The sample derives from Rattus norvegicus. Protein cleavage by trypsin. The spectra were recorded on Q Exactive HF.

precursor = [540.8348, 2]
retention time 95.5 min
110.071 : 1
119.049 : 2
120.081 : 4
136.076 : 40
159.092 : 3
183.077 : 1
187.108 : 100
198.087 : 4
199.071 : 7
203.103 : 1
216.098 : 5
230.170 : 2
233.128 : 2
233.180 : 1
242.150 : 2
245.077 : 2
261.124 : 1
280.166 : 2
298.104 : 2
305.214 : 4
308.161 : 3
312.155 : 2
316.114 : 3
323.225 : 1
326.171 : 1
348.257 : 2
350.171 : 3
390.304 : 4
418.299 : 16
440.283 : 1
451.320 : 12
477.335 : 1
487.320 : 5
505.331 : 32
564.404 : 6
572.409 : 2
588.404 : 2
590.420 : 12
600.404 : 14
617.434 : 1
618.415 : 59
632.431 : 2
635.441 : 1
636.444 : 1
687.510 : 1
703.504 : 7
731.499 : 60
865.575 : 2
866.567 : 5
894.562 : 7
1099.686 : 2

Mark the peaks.
ion	m/z
immonium Y	136.076
y2	187.108
internal YP-CO	233.128
internal YP	261.124
cleaved tag	305.214
y3	350.171
a1	390.304
b1	418.299
a2	477.335
b2-H2O	487.320
b2	505.331
a3	590.420
b3-H2O	600.404
b3	618.415
a4	703.504
b4	731.499
a5	866.567
b5	894.562

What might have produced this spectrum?
[+304.2071]-LSILYPA - 90%